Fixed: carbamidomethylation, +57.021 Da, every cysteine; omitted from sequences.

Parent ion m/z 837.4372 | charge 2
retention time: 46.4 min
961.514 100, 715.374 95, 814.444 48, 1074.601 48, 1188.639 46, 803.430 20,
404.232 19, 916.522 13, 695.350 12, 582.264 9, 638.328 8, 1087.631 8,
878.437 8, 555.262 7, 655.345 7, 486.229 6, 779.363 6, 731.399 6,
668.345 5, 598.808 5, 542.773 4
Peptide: EGLWNLFVPVDSAAR 90%
Modifications: none
Calculated mass: 1672.8573 Da
Error: +1.5 ppm
Explained intensity: 75%
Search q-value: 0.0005
Order not fixed by the main ion series: E1-W4, P9-R15
Peaks accounted for:
961.514 100 y9, 715.374 95 y7, 814.444 48 y8, 1074.601 48 y10, 1188.639 46 y11, 803.430 20 none,
404.232 19 none, 916.522 13 none, 695.350 12 b6-H2O, 582.264 9 b5-H2O, 638.328 8 none, 1087.631 8 none,
878.437 8 none, 555.262 7 none, 655.345 7 none, 486.229 6 none, 779.363 6 none, 731.399 6 none,
668.345 5 none, 598.808 5 none, 542.773 4 none

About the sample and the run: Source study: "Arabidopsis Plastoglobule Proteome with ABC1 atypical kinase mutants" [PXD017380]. Sample source (organism): Arabidopsis thaliana. Sample details: strain: Col-0; time: 2.5 weeks growth; medium: soil, 16 hour photoperiod. Protease used: trypsin. The mass spectrometer was Q Exactive.